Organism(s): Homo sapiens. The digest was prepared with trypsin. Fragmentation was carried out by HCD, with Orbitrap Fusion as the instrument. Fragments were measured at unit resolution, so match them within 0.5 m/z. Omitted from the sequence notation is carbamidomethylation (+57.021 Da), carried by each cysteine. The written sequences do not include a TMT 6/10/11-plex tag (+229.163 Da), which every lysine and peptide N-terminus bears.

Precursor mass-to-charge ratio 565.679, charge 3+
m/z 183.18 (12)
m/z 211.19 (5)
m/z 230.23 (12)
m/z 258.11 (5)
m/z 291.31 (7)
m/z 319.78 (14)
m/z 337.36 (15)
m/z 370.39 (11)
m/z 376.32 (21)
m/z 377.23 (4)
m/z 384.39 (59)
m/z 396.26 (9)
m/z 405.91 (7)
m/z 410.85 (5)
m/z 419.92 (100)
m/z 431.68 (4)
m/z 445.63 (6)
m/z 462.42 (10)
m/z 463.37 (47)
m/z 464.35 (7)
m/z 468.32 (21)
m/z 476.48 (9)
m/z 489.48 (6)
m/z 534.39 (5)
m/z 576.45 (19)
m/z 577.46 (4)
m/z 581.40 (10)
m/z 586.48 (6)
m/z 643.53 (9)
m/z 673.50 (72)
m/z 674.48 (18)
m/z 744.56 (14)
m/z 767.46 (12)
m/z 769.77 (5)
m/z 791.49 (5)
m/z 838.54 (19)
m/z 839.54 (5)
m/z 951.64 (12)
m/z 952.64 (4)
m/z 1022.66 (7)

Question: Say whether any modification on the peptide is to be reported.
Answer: No modification to report.

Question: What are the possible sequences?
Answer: THLGEALAPLSK, confident

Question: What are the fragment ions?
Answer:
| m/z | ion |
|---|---|
| 419.92 | b6++ |
| 673.50 | y4+ |
| 384.39 | b5++ |
| 463.37 | y2+ |
| 468.32 | b2+ |
| 376.32 | y1+ |
| 838.54 | b6+ |
| 576.45 | y3+ |
| 674.48 | y4+ iso1 |
| 337.36 | y4++ |
| 319.78 | b4++ |
| 744.56 | y5+ |
| 951.64 | b7+ |
| 767.46 | b5+ |
| 581.40 | b3+ |
| 476.48 | b7++ |
| 1022.66 | b8+ |
| 291.31 | b3++ |
| 464.35 | y2+ iso1 |
| 839.54 | b6+ iso1 |
| 410.85 | b6-H2O++ |
| 577.46 | y3+ iso1 |
| 377.23 | y1+ iso1 |
| 952.64 | b7+ iso1 |

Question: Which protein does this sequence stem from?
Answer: Neurosecretory protein VGF (VGF, O15240), residues 256 to 267.